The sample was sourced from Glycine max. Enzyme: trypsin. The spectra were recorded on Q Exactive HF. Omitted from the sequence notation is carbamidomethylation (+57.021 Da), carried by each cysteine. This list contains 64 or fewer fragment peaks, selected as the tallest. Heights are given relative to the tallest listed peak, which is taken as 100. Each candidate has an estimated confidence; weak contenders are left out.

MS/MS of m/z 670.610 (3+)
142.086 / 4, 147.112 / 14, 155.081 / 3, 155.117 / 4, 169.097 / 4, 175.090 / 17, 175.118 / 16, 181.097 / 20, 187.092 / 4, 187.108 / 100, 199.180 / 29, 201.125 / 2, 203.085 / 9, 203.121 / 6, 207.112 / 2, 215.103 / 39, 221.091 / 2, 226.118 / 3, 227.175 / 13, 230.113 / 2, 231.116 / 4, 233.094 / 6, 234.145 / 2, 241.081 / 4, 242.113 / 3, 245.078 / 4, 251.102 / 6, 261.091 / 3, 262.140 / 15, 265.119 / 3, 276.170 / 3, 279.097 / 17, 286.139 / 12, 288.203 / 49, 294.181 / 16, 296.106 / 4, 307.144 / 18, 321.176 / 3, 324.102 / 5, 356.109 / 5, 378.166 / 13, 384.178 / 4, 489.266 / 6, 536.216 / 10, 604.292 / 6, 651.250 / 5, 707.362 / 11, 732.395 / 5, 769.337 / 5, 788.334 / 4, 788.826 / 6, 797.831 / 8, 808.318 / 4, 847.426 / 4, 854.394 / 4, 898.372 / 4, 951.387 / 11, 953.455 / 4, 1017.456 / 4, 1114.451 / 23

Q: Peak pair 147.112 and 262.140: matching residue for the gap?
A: The observed gap, 115.028, agrees with the residue mass of aspartate (D), 115.027.

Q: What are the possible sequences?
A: DVAMEEDEDEDKDNIDK
Certainty: secure

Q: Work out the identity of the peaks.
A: 147.112 [y1+] | 187.108 [a2+] | 215.103 [b2+] | 262.140 [y2+] | 286.139 [b3+] | 489.266 [y4+] | 604.292 [y5+] | 732.395 [y6+] | 847.426 [y7+] | 898.372 [y15++]

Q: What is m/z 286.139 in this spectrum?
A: The signal at m/z 286.139 corresponds to b3+, namely the first 3 residues (DVA), charge 1+.